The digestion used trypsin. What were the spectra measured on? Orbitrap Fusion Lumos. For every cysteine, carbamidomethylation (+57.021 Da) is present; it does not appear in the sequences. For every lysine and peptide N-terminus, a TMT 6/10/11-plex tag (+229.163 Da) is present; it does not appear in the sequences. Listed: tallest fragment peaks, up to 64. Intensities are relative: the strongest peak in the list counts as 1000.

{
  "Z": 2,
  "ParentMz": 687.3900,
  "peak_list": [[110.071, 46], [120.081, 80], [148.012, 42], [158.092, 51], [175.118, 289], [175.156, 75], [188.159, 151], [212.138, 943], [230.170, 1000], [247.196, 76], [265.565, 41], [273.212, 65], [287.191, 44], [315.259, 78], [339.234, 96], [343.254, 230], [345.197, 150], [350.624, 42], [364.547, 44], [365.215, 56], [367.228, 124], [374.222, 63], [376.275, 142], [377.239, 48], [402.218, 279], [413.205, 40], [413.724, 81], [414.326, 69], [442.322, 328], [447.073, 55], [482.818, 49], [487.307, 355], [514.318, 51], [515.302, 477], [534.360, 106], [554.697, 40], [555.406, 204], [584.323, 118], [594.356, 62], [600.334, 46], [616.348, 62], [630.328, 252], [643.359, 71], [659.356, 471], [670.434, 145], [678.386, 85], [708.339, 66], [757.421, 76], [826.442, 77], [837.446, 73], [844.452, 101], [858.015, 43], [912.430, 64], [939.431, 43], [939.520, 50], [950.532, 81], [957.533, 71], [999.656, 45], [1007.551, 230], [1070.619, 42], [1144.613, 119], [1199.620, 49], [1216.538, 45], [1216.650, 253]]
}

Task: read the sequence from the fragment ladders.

Precursor m/z 687.3900, charge 2+, neutral mass 1372.765 Da.

In the y series, reading runs from the C-terminus and begins at water plus a proton (19.018):
y1 175.118: +156.100 = R
y ion 837.446: +662.328 = a gap (residues unknown)
y ion 950.532: +113.086 = L/I
y ion 1007.551: +57.019 = G
MH+ - last y ion: 366.22 = H with the terminal +229.16

b ions read from the N-terminal end; the starting point is a proton (1.007):
b1 367.228: +366.221 = H with the terminal +229.16
b ion 594.356: +227.128 = a gap that could be A + R, or L/I + N, or Q + V
b ion 757.421: +163.065 = Y
b ion 844.452: +87.031 = S
b ion 957.533: +113.081 = L/I
b ion 1070.619: +113.086 = L/I
From the last b ion up to MH+ less water: 285.14 = a gap that could be E + R, or V + W

Given the precursor mass, the b ion at 594.356 and the y ion at 837.446 break bonds that are 57.02 apart: G
Given the precursor mass, the b ion at 1070.619 and the y ion at 175.118 break bonds that are 129.04 apart: E

Matched to HGLGYSLLER, 1372.767 Da calc. These steps cannot tell L from I.

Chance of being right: 99%
Ion assignments: 110.071 imm. H, 158.092 y1-NH3, 175.118 y1, 230.170 intact tag, 339.234 a1, 367.228 b1, 413.724 b6-H2O(2+), 594.356 b4, 600.334 b9(2+), 678.386 prec-H2O(2+), 757.421 b5, 826.442 b6-H2O, 837.446 y7, 844.452 b6, 939.520 b7-H2O, 950.532 y8, 957.533 b7, 1007.551 y9, 1070.619 b8